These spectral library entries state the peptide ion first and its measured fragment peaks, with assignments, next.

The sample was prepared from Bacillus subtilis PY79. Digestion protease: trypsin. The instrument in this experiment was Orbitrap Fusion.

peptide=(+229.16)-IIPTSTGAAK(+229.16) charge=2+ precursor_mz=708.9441
110.072 18
171.113 14 int PT-CO
175.119 16
176.160 63
178.233 24
181.098 11 int PT-H2O
183.150 12
188.160 47
199.108 17 int PT
229.167 13
229.187 11
230.171 633 cleaved tag
248.181 68
259.266 999
268.130 16
315.260 377 a1
342.252 10
342.271 91
343.255 836 b1
376.277 181 y1
412.350 23
422.277 13
428.345 114 a2
447.314 142 y2
450.272 29
456.340 457 b2
481.281 21 y8 2+
487.253 12
515.247 18 int PTSTGA
518.351 61 y3
575.373 152 y4
586.284 15
654.440 27 b4
658.409 10 y5-H2O
676.421 109 y5
713.478 11 a5
732.391 15
741.474 27 b5
763.453 170 y6
786.412 12
803.423 70
835.483 10
842.520 18 b6
846.489 16 y7-H2O
864.501 118 y7
874.487 14
899.537 24 b7
916.515 11
917.524 51
925.532 10
942.584 14 a8
943.544 72 y8-H2O
961.553 945 y8
970.579 41 b8
1030.611 11
1041.616 20 b9
1056.626 13 y9-H2O
1074.638 184 y9
1084.626 10
1187.721 39
1241.739 14
1258.754 262
1372.860 17
1398.875 27
Confidence: secure

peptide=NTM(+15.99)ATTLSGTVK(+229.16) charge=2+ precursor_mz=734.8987
102.747 22
107.967 32
110.071 30
110.181 25
122.519 32
131.834 31
136.076 75
143.198 29
150.081 112
150.091 114
150.101 167
150.122 198
150.158 31
150.184 31
150.732 32
154.874 36
158.426 37
161.101 38
178.234 300
190.920 43
195.053 36
195.087 43
202.192 41
216.099 58 b2
219.080 47
222.291 44
229.130 39
230.170 244 cleaved tag
248.181 339
259.270 999
302.118 55
341.398 62
363.135 49 b3
376.276 289 y1
405.719 62
434.173 58 b4
475.345 141 y2
576.394 62 y3
616.721 56
633.414 226 y4
671.392 87
720.448 460 y5
833.535 167 y6
907.459 79
934.580 200 y7
1035.620 126 y8
1313.803 84
1421.596 106
Confidence: secure